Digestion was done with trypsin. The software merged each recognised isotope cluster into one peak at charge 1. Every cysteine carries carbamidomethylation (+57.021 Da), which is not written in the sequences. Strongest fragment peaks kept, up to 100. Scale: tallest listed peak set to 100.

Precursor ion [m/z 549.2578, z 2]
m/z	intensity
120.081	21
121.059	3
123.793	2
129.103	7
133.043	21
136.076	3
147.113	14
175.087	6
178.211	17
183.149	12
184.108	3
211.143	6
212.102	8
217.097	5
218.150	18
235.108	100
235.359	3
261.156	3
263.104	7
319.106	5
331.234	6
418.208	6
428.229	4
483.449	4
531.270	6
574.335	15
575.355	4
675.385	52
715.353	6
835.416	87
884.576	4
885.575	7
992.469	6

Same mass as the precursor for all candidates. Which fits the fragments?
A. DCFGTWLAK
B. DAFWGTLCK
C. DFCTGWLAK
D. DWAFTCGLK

Option C: DFCTGWLAK. Match counts for b and y ions: 4 for A, 1 for B, 8 for C and 1 for D.

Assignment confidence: secure
Interpreted peaks:
mz,ion
120.08,F immonium
129.10,y(1)-H2O
133.04,C(cam) immonium
147.11,y(1)
218.15,y(2)
235.11,a(2)
263.10,b(2)
319.11,internal-CTG
331.23,y(3)
418.21,y(7)^2+
428.23,internal-GWLA
574.34,y(5)
675.39,y(6)
835.42,y(7)